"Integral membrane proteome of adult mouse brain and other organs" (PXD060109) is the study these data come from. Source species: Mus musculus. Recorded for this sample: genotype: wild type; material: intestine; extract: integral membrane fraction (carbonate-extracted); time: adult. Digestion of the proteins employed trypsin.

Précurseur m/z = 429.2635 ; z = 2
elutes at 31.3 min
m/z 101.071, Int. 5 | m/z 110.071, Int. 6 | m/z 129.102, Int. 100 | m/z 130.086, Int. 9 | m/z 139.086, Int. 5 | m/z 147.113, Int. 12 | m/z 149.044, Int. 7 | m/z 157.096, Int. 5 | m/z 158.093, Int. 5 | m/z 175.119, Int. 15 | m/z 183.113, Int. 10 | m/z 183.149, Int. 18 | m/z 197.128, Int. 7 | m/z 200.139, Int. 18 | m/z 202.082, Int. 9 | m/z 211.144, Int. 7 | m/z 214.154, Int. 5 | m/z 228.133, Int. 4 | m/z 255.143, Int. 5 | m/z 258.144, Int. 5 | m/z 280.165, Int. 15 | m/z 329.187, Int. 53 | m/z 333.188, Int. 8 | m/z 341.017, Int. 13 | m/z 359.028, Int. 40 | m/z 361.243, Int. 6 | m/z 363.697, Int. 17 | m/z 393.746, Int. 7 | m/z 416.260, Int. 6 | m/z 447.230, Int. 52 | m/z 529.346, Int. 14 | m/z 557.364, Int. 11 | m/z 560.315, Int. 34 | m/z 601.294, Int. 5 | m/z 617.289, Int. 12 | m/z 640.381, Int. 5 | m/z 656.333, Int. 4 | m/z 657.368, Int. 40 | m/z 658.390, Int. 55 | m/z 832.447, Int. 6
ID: AKEIQLR
Confidence: near certain
Other contenders: n/a
Modified residues: none
Chemical formula: C37H68N12O11
Calculated mass: 856.5131 Da
Mass error: -0.7 ppm
Backbone bonds with an ion: 5 of 6
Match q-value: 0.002
Protein match: Fibronectin type-III domain-containing protein 3A (Fndc3a, Q8BX90)
Position in protein: 676-682
Precursor neutral mass: 856.512 Da
Residues the ladder does not order: Q5-L6
Annotated peaks:
ion	m/z
Q immonium	101.071
y1-NH3	158.093
y1	175.119
b2-NH3	183.113
b2	200.139
b3	329.187
y6++	393.746
y3	416.260
y4	529.346
y5-H2O	640.381
y5	658.390